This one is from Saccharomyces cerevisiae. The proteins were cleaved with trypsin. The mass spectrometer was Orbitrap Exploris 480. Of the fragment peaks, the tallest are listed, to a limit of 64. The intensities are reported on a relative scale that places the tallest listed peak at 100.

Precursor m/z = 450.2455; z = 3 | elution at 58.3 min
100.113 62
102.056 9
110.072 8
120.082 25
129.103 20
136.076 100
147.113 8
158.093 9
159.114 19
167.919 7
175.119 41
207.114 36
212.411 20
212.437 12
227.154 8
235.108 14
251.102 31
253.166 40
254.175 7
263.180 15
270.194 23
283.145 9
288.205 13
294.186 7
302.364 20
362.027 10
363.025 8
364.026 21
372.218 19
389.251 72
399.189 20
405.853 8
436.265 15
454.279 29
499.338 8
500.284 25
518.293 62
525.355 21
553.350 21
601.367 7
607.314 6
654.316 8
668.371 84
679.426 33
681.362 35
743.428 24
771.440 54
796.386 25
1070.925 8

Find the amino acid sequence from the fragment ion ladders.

The precursor ion at m/z 450.2455 carries charge 3+, so its neutral mass is 1347.715 Da.

Starting from water plus a proton (19.018), the y series reads from the C-terminus:
y1 175.119: +156.101 = R
y2 288.205: +113.086 = L/I
y3 389.251: +101.046 = T
y4 518.293: +129.042 = E
y5 681.362: +163.069 = Y
y6 796.386: +115.024 = D
Step from the final y ion to the whole peptide (MH+): 552.34 = an open gap

b series (read from the N-terminus; start 1.007, a proton):
b2 270.194: +269.187 = a gap (could be L/I + R, in either order)
b4 454.279: +184.085 = a gap (could be P + S, in either order)
b5 553.350: +99.071 = V
b6 668.371: +115.021 = D

Partial sequence: <269.187><184.085>VDYETLR. Read L as L or I.

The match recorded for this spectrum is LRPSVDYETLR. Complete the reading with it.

269.187 Da is LR, whose residues add up to 269.185.
184.085 Da is PS, whose residues add up to 184.085.
Its calculated mass is 1347.715 Da, and the precursor gives 1347.715.

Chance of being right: 0.99
Fragment matches:
175.12 → y1+
288.21 → y2+
389.25 → y3+
518.29 → y4+
681.36 → y5+
796.39 → y6+
270.19 → b2+
454.28 → b4+
553.35 → b5+
668.37 → b6+
158.09 → y1-NH3+
372.22 → y3-NH3+
500.28 → y4-H2O+
253.17 → b2-NH3+
436.27 → b4-H2O+
525.36 → a5+
399.19 → PSVD internal
102.06 → imm E
136.08 → imm Y